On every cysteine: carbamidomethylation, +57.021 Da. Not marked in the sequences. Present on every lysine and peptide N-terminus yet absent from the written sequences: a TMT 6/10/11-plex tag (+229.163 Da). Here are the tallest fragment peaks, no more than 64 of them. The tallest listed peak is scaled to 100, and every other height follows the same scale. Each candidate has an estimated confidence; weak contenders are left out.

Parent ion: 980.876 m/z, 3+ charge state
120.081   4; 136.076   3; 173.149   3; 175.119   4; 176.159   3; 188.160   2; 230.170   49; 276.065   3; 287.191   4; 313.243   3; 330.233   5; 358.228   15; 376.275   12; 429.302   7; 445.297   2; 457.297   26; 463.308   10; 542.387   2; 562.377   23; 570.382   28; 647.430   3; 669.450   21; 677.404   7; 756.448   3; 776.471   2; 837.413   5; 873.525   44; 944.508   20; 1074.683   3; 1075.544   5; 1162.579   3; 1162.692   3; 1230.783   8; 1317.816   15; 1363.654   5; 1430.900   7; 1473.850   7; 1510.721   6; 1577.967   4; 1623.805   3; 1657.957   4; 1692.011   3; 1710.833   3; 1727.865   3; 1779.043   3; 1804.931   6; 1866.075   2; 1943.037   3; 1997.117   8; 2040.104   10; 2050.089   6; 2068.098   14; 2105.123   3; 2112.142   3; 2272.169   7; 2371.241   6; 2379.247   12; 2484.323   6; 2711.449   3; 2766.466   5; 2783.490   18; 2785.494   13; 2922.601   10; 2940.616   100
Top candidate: GAVLVCDMSSNFLSKPVDVSK
Estimated confidence: very strong
Close rivals: -
Mods: only the fixed ones
Chemical formula: C121[13C]12H221N28[15N]3O38S2
Backbone bonds with an ion: 20 of 20
Source protein: Phosphoserine aminotransferase (PSAT1, Q9Y617)
Protein positions: 170-190
Taxon: Homo sapiens
Neutral mass: 2939.606 Da
Annotation: {"120.081": "Imm-F", "230.170": "whole tag", "276.065": "internal-CD", "287.191": "b1", "330.233": "a2", "358.228": "b2", "376.275": "y1", "429.302": "a3", "445.297": "y2-H2O", "457.297": "b3", "463.308": "y2", "542.387": "a4", "562.377": "y3", "570.382": "b4", "669.450": "b5", "677.404": "y4", "776.471": "y5", "873.525": "y6", "944.508": "b7", "1075.544": "b8", "1162.579": "b9", "1230.783": "y7", "1317.816": "y8", "1363.654": "b11", "1430.900": "y9", "1510.721": "b12", "1577.967": "y10", "1623.805": "b13", "1692.011": "y11", "1710.833": "b14", "1779.043": "y12", "1866.075": "y13", "1997.117": "y14", "2040.104": "a15", "2050.089": "b15-H2O", "2068.098": "b15", "2112.142": "y15", "2272.169": "y16", "2371.241": "y17", "2379.247": "b18", "2484.323": "y18", "2940.616": "precursor"}

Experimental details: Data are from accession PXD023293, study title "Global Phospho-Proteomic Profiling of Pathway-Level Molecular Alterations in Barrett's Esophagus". The sample is from Homo sapiens. The sample: material: esophageal biopsy; multiplexed: Barrett's esophagus, paired adjacent normal and non-Barrett's control biopsies. The peptides result from digestion with trypsin. Instrument of acquisition: Q Exactive HF-X. Processing: isotope clusters collapsed and converted to charge 1; other peaks left as measured.